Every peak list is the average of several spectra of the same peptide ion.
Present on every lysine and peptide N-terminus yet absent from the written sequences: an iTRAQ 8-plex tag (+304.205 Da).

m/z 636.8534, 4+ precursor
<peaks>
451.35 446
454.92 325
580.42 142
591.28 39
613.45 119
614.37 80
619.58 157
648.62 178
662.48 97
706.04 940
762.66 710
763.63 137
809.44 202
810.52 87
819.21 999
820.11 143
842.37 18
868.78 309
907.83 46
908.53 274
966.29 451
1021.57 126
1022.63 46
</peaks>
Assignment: ENNFVILDVRPEAEYK - very high
Calculated monoisotopic mass: 2543.3845 Da
Backbone bonds with an ion: 8 of 15
Protein match: Rhodanese-like domain-containing protein 14, chloroplastic (At4g27700, Q94A65)
Protein's organism: Arabidopsis thaliana
Order not shown by the fragments: E1-N3, V9-E14
Peak identities:
y1: 451.35
b5^2: 454.92
y8^2: 648.62
b3: 662.48
y9^2: 706.04
y10^2: 762.66
b4: 809.44
b4 iso1: 810.52
y11^2: 819.21
y12^2: 868.78
b5: 908.53
b14^2: 966.29
b6: 1021.57

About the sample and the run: The sample derives from Arabidopsis thaliana. Ion dissociation was performed by CID. The fragment scans are low resolution (about ±0.5 m/z).